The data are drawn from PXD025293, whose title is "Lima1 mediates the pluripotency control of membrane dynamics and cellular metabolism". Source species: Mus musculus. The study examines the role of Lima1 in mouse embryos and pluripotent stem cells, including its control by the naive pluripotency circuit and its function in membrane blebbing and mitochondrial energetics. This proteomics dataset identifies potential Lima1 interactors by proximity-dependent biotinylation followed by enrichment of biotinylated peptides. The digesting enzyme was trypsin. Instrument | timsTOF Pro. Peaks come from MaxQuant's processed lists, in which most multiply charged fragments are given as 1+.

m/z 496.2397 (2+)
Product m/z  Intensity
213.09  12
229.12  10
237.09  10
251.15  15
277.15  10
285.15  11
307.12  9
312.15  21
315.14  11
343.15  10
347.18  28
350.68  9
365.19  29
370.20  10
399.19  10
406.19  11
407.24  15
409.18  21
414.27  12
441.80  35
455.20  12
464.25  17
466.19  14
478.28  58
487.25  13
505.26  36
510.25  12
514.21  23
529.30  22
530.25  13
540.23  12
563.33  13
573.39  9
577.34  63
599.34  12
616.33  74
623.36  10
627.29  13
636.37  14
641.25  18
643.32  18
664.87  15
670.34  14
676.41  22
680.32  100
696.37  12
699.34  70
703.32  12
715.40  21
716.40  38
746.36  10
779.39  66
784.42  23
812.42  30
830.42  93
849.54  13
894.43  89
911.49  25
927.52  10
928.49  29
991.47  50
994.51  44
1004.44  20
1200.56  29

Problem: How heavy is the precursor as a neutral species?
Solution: In daltons, 990.465, from (m/z − 1.00728) × 2.

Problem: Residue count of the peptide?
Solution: It has 9 residues.

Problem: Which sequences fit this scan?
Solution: PDVSDLAM(+15.99)K [0.99]

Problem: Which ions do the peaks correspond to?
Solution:
m/z 680.32: y6
m/z 830.42: y8-64
m/z 894.43: y8
m/z 616.33: y6-64
m/z 779.39: y7
m/z 478.28: y4
m/z 991.47: p
m/z 365.19: y3
m/z 514.21: b5
m/z 529.30: y5-64
m/z 715.40: y7-64
m/z 312.15: b3
m/z 464.25: p-64(2+)
m/z 627.29: b6
m/z 213.09: b2
m/z 399.19: b4

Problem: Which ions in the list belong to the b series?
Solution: b2, b3, b4, b5 and b6.

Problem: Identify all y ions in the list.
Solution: y3, y4, y6, y7 and y8.

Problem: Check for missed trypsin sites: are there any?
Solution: Zero missed sites.

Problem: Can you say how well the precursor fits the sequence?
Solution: With a calculated m/z of 496.2419, the error comes to -4.4 ppm.